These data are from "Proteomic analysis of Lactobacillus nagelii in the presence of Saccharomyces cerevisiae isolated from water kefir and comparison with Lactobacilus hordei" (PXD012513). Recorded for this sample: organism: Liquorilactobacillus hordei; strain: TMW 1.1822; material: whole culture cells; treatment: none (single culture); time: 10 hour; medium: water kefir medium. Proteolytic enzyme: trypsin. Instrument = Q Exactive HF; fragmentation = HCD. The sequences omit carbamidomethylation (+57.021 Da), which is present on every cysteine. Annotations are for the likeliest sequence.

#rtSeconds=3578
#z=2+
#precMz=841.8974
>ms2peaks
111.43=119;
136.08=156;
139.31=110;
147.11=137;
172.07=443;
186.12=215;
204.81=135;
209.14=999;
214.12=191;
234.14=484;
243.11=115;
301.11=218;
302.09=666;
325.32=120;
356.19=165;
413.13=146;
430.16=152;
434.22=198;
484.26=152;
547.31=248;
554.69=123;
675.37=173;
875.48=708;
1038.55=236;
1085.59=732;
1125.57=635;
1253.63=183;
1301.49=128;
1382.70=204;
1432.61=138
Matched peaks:
m/z 136.08: immonium Y
m/z 147.11: y1
m/z 172.07: b2
m/z 234.14: y2
m/z 301.11: b3
m/z 413.13: b4-NH3
m/z 430.16: b4
m/z 434.22: y4
m/z 547.31: y5
m/z 675.37: y6
m/z 875.48: y8
m/z 1038.55: y9
m/z 1125.57: y10
m/z 1253.63: y11
Sequence: GNEEQSYSIQLAESK (confidence 99%)
Mods: none
Molecular formula: C70H111N19O29
Calculated monoisotopic mass: 1681.7795 Da
Error: +0.4 ppm
Bond coverage: 11 of 14
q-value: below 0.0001
Protein match: Xaa-Pro dipeptidyl-peptidase (pepX, A0A3Q8CS18)
Species: Liquorilactobacillus hordei